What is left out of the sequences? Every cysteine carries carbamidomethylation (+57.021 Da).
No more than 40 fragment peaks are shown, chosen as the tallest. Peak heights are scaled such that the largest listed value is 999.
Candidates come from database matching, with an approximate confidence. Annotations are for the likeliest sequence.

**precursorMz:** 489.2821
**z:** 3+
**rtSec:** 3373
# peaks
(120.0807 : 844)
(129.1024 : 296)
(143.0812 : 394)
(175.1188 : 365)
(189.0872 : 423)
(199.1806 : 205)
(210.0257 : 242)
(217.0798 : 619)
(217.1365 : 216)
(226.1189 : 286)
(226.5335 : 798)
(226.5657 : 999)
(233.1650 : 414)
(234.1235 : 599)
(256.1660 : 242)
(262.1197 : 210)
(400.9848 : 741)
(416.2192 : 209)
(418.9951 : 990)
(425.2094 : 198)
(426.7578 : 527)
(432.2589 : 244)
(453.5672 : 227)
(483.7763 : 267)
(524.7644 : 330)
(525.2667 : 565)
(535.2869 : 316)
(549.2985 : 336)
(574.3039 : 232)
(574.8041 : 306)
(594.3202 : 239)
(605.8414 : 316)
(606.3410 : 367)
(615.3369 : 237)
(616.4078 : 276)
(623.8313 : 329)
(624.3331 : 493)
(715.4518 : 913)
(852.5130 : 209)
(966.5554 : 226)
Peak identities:
  175.1188 y(1)
  432.2589 y(4)
  715.4518 y(7)
  852.5130 y(8)
  426.7578 y(8)^2
  966.5554 y(9)
  483.7763 y(9)^2
  549.2985 y(10)^2
  605.8414 y(11)^2
  143.0812 b(2)
  256.1660 b(3)
  606.3410 y(11)^2 iso1
Candidates:
- AAILMNHGLLTVGR: 99%
Share of listed intensity explained: 27%
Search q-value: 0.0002
Protein: Class II aldolase/adducin N-terminal domain-containing protein (FOMPIDRAFT_128521, S8FCY2)
Residues: 210-223
Residues whose order the peaks leave open: G8-L10, T11-G13

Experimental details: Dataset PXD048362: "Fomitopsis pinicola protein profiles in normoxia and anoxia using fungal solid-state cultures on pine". Sample organism: Fomitopsis pinicola. Digested with trypsin. Which instrument? Orbitrap Exploris 480.